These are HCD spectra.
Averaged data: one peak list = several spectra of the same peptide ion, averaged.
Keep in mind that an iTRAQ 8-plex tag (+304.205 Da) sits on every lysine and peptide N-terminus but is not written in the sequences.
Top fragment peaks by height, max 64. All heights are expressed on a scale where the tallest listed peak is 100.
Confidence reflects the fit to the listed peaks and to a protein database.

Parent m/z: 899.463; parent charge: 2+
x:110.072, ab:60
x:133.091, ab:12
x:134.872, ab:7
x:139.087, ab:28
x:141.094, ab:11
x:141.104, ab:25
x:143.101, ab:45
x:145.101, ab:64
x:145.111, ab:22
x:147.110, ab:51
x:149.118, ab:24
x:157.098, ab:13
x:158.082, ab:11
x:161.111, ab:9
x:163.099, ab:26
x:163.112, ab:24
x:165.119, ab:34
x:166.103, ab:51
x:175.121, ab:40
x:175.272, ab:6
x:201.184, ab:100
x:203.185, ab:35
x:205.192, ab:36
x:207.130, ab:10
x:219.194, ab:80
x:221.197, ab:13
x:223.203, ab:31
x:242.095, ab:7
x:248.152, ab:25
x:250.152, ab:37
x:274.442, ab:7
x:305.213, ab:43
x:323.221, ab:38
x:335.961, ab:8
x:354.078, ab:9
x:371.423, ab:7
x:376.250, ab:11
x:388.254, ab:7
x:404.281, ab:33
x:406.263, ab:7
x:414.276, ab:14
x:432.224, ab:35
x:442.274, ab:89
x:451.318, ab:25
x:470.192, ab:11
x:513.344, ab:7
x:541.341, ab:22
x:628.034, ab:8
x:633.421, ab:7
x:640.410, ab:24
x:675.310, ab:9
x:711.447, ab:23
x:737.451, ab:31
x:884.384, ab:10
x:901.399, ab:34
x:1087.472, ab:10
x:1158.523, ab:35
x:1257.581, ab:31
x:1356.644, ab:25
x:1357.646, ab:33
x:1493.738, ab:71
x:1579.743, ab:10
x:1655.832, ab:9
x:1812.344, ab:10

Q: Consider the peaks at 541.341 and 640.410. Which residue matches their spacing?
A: The distance between the peaks is 99.069, which fits the residue mass of valine (V), 99.068.

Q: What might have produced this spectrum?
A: HVVAWPEQDQER
Confidence in the match: 99%
Lower-ranked matches: -

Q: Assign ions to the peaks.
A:
| m/z | ion |
|---|---|
| 110.072 | Imm-H |
| 175.121 | y1 |
| 305.213 | whole tag |
| 414.276 | a1 |
| 432.224 | y3 |
| 442.274 | b1 |
| 470.192 | int. PEQD |
| 513.344 | a2 |
| 541.341 | b2 |
| 640.410 | b3 |
| 675.310 | y5 |
| 711.447 | b4 |
| 884.384 | y7-NH3 |
| 901.399 | y7 |
| 1087.472 | y8 |
| 1158.523 | y9 |
| 1257.581 | y10 |
| 1356.644 | y11 |
| 1357.646 | y11 13C |

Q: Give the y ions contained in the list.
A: y1, y3, y5, y7, y8, y9, y10 and y11.

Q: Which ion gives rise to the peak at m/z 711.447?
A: At m/z 711.447 the ion is b4, which denotes the first 4 residues (HVVA), charge 1+.

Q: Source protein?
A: Cytochrome bd-II ubiquinol oxidase subunit 1 (appC, P26459), residues 270 to 281.